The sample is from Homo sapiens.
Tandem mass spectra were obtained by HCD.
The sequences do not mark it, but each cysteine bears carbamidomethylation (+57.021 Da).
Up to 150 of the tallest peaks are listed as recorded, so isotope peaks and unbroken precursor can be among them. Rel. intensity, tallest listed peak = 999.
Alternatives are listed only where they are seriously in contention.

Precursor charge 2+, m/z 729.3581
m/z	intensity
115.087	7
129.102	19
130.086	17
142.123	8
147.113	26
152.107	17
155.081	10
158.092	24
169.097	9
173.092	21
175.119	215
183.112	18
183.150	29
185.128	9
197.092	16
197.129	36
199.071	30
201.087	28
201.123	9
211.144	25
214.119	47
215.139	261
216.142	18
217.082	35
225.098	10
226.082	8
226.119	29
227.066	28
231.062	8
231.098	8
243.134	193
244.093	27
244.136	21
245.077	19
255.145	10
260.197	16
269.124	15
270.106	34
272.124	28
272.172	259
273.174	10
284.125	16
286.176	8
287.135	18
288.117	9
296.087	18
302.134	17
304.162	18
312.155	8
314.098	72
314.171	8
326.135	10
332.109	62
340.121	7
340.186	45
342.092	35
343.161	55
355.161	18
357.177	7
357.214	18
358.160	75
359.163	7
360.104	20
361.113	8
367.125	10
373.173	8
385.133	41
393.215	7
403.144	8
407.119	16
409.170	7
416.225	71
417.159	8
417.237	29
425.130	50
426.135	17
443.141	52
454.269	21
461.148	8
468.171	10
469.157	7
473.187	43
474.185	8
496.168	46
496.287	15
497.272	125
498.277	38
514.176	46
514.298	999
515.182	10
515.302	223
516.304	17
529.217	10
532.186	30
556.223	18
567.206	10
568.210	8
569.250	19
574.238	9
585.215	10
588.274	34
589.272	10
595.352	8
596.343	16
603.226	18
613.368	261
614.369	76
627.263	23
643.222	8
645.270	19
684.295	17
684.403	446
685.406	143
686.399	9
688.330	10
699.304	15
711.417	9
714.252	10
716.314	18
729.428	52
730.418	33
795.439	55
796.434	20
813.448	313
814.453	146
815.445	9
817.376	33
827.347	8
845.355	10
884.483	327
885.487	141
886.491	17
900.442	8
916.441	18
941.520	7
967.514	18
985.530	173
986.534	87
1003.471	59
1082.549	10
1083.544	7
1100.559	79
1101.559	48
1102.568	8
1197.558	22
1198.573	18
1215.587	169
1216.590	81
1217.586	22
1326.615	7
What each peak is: [(175.119, "y1 +R"), (304.162, "y2 +E"), (514.298, "y4 +PL"), (613.368, "y5 +V"), (684.403, "y6 +A"), (813.448, "y7 +E"), (884.483, "y8 +A"), (985.530, "y9 +T"), (1100.559, "y10 +D"), (1215.587, "y11 +D"), (243.134, "b2 +LE"), (358.160, "b3 +D"), (473.187, "b4 +D"), (574.238, "b5 +T"), (645.270, "b6 +A"), (845.355, "b8 +EA"), (158.092, "y1-NH3"), (287.135, "y2-NH3"), (496.287, "y4-H2O"), (497.272, "y4-NH3"), (595.352, "y5-H2O"), (596.343, "y5-NH3"), (795.439, "y7-H2O"), (967.514, "y9-H2O"), (1082.549, "y10-H2O"), (1326.615, "y12-H2O"), (556.223, "b5-H2O"), (627.263, "b6-H2O"), (827.347, "b8-H2O"), (215.139, "a2"), (155.081, "internal TA-H2O"), (173.092, "internal TA"), (183.150, "internal PL-CO"), (197.129, "internal VP"), (199.071, "internal DT-H2O"), (201.087, "internal AE"), (211.144, "internal PL"), (217.082, "internal DT"), (227.066, "internal ED-H2O"), (231.062, "internal DD"), (245.077, "internal ED"), (270.106, "internal DTA-H2O"), (272.124, "internal AEA"), (284.125, "internal TAE-H2O"), (288.117, "internal DTA"), (302.134, "internal TAE"), (314.098, "internal DDT-H2O"), (332.109, "internal DDT"), (340.186, "internal PLE"), (342.092, "internal EDD-H2O"), (360.104, "internal EDD"), (373.173, "internal TAEA"), (403.144, "internal DDTA"), (417.159, "internal DTAE"), (461.148, "internal EDDT"), (216.142, "a2 iso1"), (244.136, "b2 iso1"), (359.163, "b3 iso1"), (498.277, "y4-NH3 iso1"), (515.302, "y4 iso1"), (516.304, "y4 iso2"), (614.369, "y5 iso1"), (685.406, "y6 iso1"), (814.453, "y7 iso1"), (885.487, "y8 iso1"), (886.491, "y8 iso2"), (986.534, "y9 iso1"), (1083.544, "y10-H2O iso1"), (1101.559, "y10 iso1"), (1102.568, "y10 iso2"), (1216.590, "y11 iso1"), (1217.586, "y11 iso2")]
Sequences that fit:
#1 LEDDTAEAVPLER: near certain
Modified residues: none
Error: -2.0 ppm
Backbone bonds with an ion: 10 of 12
Protein match: Arylsulfatase G (ARSG, Q96EG1)
Position in protein: 458-470
Organism: Homo sapiens
Measured neutral mass: 1456.702 Da
Order taken from the database: L1-E2, P10-L11